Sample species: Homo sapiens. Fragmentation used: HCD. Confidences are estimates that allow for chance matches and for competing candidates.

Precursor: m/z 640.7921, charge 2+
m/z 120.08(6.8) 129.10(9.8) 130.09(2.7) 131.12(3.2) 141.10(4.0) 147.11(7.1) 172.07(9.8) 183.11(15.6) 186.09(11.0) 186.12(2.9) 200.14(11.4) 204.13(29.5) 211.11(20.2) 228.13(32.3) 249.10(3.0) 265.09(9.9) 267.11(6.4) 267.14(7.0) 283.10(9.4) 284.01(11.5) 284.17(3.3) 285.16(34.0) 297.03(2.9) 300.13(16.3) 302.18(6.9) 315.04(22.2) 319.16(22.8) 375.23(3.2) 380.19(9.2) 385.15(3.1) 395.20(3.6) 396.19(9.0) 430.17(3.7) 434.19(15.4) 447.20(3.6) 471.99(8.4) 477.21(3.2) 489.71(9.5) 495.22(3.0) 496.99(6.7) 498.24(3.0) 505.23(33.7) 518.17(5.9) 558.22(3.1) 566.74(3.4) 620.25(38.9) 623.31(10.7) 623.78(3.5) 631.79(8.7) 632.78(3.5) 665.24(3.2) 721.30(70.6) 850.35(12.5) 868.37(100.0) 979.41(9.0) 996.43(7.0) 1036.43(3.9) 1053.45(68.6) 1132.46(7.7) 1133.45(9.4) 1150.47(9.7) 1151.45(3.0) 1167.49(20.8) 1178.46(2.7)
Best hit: INGQFTDADDGK (0.99)
PTMs: none | Molecular formula: C53H81N15O22 | Calculated mass: 1279.5681 Da | Precursor error: +1.2 ppm | Bonds covered: 11 of 11 | From protein: Mitochondrial 10-formyltetrahydrofolate dehydrogenase (ALDH1L2, Q3SY69) | Residues: 447-458 | Organism: Homo sapiens | Neutral mass: 1279.570 Da
Fragment assignments:
y8 868.37
y7 721.30
y10 1053.45
y6 620.25
b3 285.16
y5 505.23
b2 228.13
y2 204.13
y3 319.16
y11 1167.49
b2-17 211.11
int NGQ 300.13
y4 434.19
y8-18 850.35
a2 200.14
int GQ 186.09
int NG 172.07
y1-18 129.10
y11-17 1150.47
y9-18^2+ 489.71
y9-17 979.41
b4-17 396.19
precursor-18^2+ 631.79
y1 147.11
y9 996.43
b3-18 267.14
imm F 120.08
y10-17 1036.43
int NGQF 447.20
b4-18 395.20
y2-18 186.12
y1-17 130.09